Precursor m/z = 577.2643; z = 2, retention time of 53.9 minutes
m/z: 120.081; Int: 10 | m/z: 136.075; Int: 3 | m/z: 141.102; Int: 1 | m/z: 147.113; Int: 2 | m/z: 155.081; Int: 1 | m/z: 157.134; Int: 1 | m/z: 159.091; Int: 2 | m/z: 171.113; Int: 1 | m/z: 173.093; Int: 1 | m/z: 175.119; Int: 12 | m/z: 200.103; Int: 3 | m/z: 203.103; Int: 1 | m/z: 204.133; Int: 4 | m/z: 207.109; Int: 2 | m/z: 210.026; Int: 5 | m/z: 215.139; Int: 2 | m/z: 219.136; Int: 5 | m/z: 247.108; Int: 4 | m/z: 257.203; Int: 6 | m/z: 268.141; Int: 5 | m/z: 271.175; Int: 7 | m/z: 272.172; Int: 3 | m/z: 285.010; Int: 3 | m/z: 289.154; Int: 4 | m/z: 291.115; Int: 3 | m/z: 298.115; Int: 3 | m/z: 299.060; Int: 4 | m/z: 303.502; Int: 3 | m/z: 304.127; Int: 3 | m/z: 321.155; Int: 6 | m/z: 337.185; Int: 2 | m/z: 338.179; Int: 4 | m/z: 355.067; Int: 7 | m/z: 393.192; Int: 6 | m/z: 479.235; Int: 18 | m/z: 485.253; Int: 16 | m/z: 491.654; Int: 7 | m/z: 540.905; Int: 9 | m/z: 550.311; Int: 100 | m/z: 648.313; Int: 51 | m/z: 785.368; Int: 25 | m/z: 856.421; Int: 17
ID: [-17.0265]-QWAHYFYR
Confidence: 0.99
Also possible: none
Chemical formula: C58H68N14O12
Calculated monoisotopic mass: 1152.5141 Da
Bond coverage: 6 of 7
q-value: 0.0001
Organism: Chlamydomonas reinhardtii
Ion assignments:
- imm. F, 120.081
- imm. Y, 136.075
- imm. W, 159.091
- y1, 175.119
- b2, 298.115
- y2-NH3, 321.155
- y2, 338.179
- y5++, 393.192
- y3, 485.253
- y4, 648.313
- y5, 785.368
- y6, 856.421

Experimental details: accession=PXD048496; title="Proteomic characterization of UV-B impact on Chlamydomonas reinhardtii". The biological source of the sample is Chlamydomonas reinhardtii. Sample conditions: material: cells, membrane-enriched pellet; treatment: UV-B; time: 16 h; medium: High Salt Medium. Proteins were cut into peptides with trypsin. Recorded on Q Exactive HF.